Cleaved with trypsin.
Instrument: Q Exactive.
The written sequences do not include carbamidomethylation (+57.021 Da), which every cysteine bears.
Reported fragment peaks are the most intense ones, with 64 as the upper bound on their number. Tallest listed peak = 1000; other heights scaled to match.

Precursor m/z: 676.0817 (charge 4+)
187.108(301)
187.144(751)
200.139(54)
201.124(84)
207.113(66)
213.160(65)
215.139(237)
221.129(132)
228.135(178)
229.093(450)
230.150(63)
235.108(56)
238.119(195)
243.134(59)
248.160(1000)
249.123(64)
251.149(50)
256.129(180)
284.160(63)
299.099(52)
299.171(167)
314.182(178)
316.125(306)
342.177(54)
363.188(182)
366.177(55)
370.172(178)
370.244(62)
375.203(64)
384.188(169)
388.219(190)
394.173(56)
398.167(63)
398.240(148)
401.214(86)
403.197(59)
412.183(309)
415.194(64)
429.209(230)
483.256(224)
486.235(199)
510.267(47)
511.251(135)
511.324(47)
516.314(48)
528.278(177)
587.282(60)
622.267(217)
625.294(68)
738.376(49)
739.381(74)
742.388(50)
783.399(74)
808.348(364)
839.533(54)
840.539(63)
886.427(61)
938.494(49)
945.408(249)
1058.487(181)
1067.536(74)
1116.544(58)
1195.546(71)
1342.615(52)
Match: VSGGNLPGTFTTVQFHLHWGSDN[+0.9840]TK
Conf.: 99%
Modifications: deamidation on N23 | Mass error: +1.7 ppm | Share of listed intensity explained: 49% | Backbone bonds with an ion: 13 of 24 | Order not shown by the fragments: V1-S2, G3-N5, P7-T9, T11-Q14, G20-D22, T24-K25
Matched peaks: y2+ = 248.160, y3+ = 363.188, y6+ = 622.267, y7+ = 808.348, y8+ = 945.408, y9+ = 1058.487, y10+ = 1195.546, y11+ = 1342.615, y15++ = 886.427, b2+ = 187.108, b5+ = 415.194, b6+ = 528.278, b9+ = 783.399, y2-H2O+ = 230.150, b5-NH3+ = 398.167, b6-H2O+ = 510.267, b6-NH3+ = 511.251, int(GGN) = 229.093, int(PGT-H2O) = 238.119, int(PGT) = 256.129, int(SGGN) = 316.125, int(GGNL) = 342.177, int(VQF) = 375.203, int(PGTF) = 403.197